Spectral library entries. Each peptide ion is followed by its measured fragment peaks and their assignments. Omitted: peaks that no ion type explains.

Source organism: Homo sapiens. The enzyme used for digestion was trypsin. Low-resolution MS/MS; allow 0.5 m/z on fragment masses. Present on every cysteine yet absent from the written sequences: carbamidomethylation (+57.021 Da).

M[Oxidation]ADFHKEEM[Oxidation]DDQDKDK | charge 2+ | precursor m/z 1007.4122
```
mz=390.3 I=18 annotation=y(3)+
mz=616.4 I=15 annotation=y(5)-NH3+
mz=633.4 I=11 annotation=y(5)+
mz=748.4 I=23 annotation=y(6)+
mz=749.4 I=7 annotation=y(6)+ M+1
mz=767.4 I=8 annotation=y(12)++
mz=841.0 I=100 annotation=y(13)++
mz=998.6 I=25 annotation=precursor-H2O++
mz=1139.6 I=11 annotation=y(9)+
mz=1250.5 I=10 annotation=y(10)-H2O+
mz=1381.5 I=18 annotation=b(11)+
mz=1382.5 I=11 annotation=b(11)+ M+1
mz=1624.6 I=9 annotation=b(13)+
```
Estimated probability: 99%